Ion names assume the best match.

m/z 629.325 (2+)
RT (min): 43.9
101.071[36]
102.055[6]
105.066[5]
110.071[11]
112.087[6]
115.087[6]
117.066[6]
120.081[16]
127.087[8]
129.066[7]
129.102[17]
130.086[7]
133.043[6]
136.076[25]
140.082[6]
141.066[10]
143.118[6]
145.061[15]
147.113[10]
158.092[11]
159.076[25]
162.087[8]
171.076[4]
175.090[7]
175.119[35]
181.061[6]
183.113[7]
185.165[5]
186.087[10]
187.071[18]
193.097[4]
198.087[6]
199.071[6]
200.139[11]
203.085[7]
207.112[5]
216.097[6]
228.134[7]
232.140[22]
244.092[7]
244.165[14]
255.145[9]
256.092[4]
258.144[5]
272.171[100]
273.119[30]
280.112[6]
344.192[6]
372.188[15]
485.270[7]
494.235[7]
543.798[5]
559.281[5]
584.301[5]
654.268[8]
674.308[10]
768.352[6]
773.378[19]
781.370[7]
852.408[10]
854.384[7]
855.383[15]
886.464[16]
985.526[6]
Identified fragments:
imm(Q) 101.071
imm(R-NH3) 112.087
a2+ 117.066
b2+ 145.061
y1-NH3+ 158.092
y1+ 175.119
y2-NH3+ 255.145
b3-NH3+ 256.092
y2+ 272.171
b3+ 273.119
a4+ 344.192
b4+ 372.188
b5+ 485.270
y5+ 559.281
y6+ 674.308
y7+ 773.378
y8+ 886.464
y9+ 985.526
Likeliest peptide: SGQVIVDATDPR
Confidence: 0.99
Formula: C52H88N16O20 | Monoisotopic mass: 1256.6361 Da | Species: Brugia malayi | Neutral mass: 1256.635 Da

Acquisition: Sample: Brugia malayi. The study maps N-linked glycosylation sites across the proteome of the filarial parasite Brugia malayi at three host stages: adult female worms, adult male worms and microfilariae. Tryptic peptides were deglycosylated with PNGase F in 18O water, either without enrichment (total) or after Fbs1-GYR enrichment of N-glycopeptides. Each stage sample was a pooled lysate analysed in technical triplicate. Experimental condition: material: microfilariae; time: microfilariae; treatment: PNGase F deglycosylation in 18O water; extract: total tryptic peptides (no enrichment). Enzyme: trypsin. These are HCD spectra acquired on Q Exactive.